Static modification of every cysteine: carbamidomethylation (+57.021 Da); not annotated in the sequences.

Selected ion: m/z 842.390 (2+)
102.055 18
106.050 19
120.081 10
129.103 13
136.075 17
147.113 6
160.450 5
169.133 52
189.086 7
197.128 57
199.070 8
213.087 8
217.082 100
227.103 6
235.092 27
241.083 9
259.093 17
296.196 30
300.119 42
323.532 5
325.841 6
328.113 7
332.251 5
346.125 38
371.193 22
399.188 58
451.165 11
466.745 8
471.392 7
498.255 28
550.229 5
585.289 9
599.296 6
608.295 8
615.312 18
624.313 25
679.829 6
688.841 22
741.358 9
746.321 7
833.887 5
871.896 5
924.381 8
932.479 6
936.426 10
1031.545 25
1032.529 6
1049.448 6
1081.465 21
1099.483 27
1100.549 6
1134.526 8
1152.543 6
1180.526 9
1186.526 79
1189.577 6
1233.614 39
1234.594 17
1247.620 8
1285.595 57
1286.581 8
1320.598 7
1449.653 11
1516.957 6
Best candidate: SDPVVSYRETVSEES (very strong, 99%)
Mods: none
Formula: C70H110N18O30
Intensity explained: 73%
Bond coverage: 10 of 14
Taxon: Homo sapiens
Residues whose order the peaks leave open: S1-D2, R8-T10, S12-E13
Peaks accounted for: y1 = 106.050, y2 = 235.092, y4 = 451.165, y5 = 550.229, y8 = 936.426, y9 = 1099.483, y10 = 1186.526, y11 = 1285.595, y13 2+ = 741.358, b3 = 300.119, b4 = 399.188, b5 = 498.255, b6 = 585.289, b10 = 1134.526, b11 = 1233.614, y2-H2O = 217.082, y3-H2O = 346.125, y9-H2O = 1081.465, b11-H2O 2+ = 608.295, a4 = 371.193, prec-NH3 2+ = 833.887, int(PV-CO) = 169.133, int(PV) = 197.128, int(DP) = 213.087, int(EE-H2O) = 241.083, int(EE) = 259.093, int(PVV) = 296.196, imm. E = 102.055, imm. Y = 136.075

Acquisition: Sample organism: Homo sapiens. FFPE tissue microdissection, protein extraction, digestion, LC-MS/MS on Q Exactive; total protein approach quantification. The sample: material: colorectal tissue, microdissected cells (FFPE); clinical group: cancer. Fragmentation technique: HCD.